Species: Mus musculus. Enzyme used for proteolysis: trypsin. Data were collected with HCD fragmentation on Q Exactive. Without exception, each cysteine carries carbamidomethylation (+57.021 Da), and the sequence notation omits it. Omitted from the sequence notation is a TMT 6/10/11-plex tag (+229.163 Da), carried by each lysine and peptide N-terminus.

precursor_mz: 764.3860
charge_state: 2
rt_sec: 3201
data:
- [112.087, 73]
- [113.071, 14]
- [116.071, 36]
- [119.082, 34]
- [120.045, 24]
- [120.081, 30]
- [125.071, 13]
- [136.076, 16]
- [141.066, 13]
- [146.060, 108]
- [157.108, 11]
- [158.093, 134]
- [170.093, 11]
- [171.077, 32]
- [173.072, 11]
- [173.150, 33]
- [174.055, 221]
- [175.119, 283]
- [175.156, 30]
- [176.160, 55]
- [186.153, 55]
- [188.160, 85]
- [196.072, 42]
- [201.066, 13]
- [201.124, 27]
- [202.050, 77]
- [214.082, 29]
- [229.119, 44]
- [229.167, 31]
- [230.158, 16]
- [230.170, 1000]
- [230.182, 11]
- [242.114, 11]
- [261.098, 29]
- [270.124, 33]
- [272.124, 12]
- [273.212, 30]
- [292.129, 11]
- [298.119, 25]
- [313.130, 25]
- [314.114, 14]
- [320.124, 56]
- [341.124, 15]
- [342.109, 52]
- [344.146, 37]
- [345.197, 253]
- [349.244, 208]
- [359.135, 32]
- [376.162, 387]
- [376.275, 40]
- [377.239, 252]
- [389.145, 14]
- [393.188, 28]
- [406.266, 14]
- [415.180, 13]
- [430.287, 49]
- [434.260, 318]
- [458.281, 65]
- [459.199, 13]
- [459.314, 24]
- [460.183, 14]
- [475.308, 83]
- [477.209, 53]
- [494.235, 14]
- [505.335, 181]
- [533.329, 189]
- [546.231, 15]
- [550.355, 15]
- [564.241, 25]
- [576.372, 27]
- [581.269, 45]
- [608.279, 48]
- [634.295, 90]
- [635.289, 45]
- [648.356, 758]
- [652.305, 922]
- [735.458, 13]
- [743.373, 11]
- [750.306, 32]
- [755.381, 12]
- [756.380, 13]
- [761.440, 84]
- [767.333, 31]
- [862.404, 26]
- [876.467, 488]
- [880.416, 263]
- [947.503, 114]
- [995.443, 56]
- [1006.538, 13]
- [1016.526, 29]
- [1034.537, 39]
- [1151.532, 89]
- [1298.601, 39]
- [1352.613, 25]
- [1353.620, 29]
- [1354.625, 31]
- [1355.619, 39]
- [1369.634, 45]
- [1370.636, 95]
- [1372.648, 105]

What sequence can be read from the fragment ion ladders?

Precursor (2+) at m/z 764.3860: neutral mass 1526.757 Da.

Here is the y series, read from the C-terminus and starting from water plus a proton (19.018):
y1 175.119: +156.101 = R
y(n) 393.188: +218.069 = possibly A + M(+15.99), or M + S
y(n) 494.235: +101.047 = T
y(n) 581.269: +87.034 = S
y(n) 652.305: +71.036 = A
y(n) 767.333: +115.028 = D
y(n) 880.416: +113.083 = L/I
y(n) 995.443: +115.027 = D
y(n) 1151.532: +156.089 = possibly R, or G + V
Step from the last y ion to MH+: 376.23 = F with the terminal +229.16

b ladder (N-terminus first), start = proton (1.007):
b1 377.239: +376.232 = F with the terminal +229.16
b2 434.260: +57.021 = G
b3 533.329: +99.069 = V
b4 648.356: +115.027 = D
b5 761.440: +113.084 = L/I
b6 876.467: +115.027 = D
b7 947.503: +71.036 = A
b8 1034.537: +87.034 = S
From the last b ion to the whole peptide (MH+, less water): 475.22 = a stretch of undetermined residues

What the steps support is FGVDLDAST<218.069>R; they leave the rest open. Mass does not tell L from I, so L stands for either.

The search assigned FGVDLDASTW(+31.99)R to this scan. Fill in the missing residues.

218.069: W(+31.99), 218.069 by calculation
The whole peptide comes to 1526.757 Da, against 1526.757 measured.

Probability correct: 90%
Labelled peaks:
mz,ion
230.17,intact tag
652.31,y5
648.36,b4
876.47,b6
376.16,y2-NH3
434.26,b2
175.12,y1
880.42,y7
377.24,b1
349.24,a1
533.33,b3
505.34,a3
158.09,y1-NH3
947.50,b7
634.30,y5-H2O
1151.53,y10
761.44,b5
112.09,imm R-NH3
320.12,int(TW(+31.99))
995.44,y8
477.21,y3-NH3
581.27,y4
229.12,int(DL)
1034.54,b8
344.15,int(DLD)
750.31,y6-NH3
767.33,y6
120.08,imm F
1016.53,b8-H2O
393.19,y2
201.12,int(DL-CO)
862.40,y7-H2O
564.24,y4-NH3
406.27,a2
494.24,y3
1006.54,a8
415.18,int(DLDA)
272.12,int(GVD)
755.38,prec-H2O++
157.11,y1-H2O
292.13,int(TW(+31.99)-CO)